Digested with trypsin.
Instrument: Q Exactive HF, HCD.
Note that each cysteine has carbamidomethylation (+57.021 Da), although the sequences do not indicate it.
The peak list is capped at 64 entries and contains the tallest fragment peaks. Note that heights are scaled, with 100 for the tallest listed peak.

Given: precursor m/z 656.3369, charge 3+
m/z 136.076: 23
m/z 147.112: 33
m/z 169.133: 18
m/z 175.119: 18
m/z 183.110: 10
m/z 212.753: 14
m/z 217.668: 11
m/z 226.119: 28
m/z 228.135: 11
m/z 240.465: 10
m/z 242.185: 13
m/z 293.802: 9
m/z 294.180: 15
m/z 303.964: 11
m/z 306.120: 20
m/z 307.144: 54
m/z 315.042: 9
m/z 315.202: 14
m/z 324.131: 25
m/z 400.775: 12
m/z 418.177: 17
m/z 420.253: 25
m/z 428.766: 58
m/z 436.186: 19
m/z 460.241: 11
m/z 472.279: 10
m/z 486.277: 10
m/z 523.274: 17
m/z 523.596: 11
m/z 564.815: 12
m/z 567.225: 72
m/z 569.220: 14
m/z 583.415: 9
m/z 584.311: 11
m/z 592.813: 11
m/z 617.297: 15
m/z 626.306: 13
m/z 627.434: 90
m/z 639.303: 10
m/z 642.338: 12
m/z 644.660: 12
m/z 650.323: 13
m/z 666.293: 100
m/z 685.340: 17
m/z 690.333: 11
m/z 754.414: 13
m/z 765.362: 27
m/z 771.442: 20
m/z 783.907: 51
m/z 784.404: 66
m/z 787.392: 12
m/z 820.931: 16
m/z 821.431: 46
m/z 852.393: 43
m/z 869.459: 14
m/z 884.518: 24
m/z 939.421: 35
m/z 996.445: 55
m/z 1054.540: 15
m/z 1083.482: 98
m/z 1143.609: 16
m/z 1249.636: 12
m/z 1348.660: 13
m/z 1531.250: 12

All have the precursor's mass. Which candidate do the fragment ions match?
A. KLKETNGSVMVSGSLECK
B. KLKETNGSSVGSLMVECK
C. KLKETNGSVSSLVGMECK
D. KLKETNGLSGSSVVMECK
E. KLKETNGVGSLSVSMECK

Answer: D, KLKETNGLSGSSVVMECK. Tally of matched b and y ions: 5 for A, 6 for B, 6 for C, 13 for D and 6 for E.

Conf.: 99%
Peaks accounted for: 147.112 y(1), 242.185 b(2), 307.144 y(2), 418.177 y(3)-H2O, 436.186 y(3), 486.277 b(9)^2, 567.225 y(4), 592.813 b(12)-H2O^2, 666.293 y(5), 754.414 b(7)-NH3, 765.362 y(6), 852.393 y(7), 884.518 b(8), 939.421 y(8), 996.445 y(9), 1083.482 y(10)